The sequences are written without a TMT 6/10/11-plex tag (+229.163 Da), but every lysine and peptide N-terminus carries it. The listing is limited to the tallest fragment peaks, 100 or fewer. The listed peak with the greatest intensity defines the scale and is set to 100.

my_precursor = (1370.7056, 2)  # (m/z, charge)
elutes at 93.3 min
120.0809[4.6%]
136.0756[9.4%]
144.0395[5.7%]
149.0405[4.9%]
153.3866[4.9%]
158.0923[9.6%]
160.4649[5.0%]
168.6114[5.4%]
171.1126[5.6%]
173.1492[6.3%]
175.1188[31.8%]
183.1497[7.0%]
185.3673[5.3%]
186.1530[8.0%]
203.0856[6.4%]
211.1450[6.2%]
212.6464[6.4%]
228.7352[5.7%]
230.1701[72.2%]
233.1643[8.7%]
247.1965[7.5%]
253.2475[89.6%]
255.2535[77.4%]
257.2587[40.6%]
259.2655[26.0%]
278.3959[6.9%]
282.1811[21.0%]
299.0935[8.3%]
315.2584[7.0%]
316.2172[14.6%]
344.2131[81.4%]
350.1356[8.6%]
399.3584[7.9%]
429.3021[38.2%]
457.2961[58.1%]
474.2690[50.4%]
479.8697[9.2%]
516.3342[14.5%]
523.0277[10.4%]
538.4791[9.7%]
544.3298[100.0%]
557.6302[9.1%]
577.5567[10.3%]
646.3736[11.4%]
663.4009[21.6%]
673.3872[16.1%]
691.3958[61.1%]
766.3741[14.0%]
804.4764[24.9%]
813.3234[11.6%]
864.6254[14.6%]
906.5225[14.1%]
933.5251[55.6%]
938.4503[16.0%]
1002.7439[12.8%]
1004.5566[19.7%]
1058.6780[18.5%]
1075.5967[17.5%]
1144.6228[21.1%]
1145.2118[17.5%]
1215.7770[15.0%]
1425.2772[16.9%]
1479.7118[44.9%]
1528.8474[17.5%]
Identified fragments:
* 120.0809 = immonium F
* 136.0756 = immonium Y
* 158.0923 = y1-NH3
* 171.1126 = internal GL
* 175.1188 = y1
* 183.1497 = internal PL-CO
* 203.0856 = internal AM
* 211.1450 = internal PL
* 230.1701 = intact tag
* 282.1811 = internal PLA
* 316.2172 = a1
* 344.2131 = b1
* 350.1356 = internal YEG
* 429.3021 = a2
* 457.2961 = b2
* 474.2690 = y4
* 516.3342 = a3
* 544.3298 = b3
* 663.4009 = a4
* 673.3872 = b4-H2O
* 691.3958 = b4
* 766.3741 = y6
* 804.4764 = b5
* 933.5251 = b6
* 938.4503 = y8
* 1004.5566 = b7
* 1075.5967 = b8
* 1144.6228 = b9-H2O
* 1479.7118 = y13
Proposed sequence: NLSFIEAASVPLAMETAYEGLER
ID confidence: 99%
PTMs: only the fixed ones
Monoisotopic mass: 2739.3992 Da
Precursor mass error: -0.9 ppm
Explained intensity: 61%
Backbone bonds with an ion: 13 of 22
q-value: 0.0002
Protein match: Enoyl reductase (ER) domain-containing protein (KIW84_012628, A0A9D5BI80)
Taxon: Pisum sativum
Observed mass: 2739.397 Da

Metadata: Organism(s): Lathyrus oleraceus subsp. oleraceus. Conditions of this sample: material: seed protein isolate. The peptides come from proteins digested with trypsin. MS used: Q Exactive.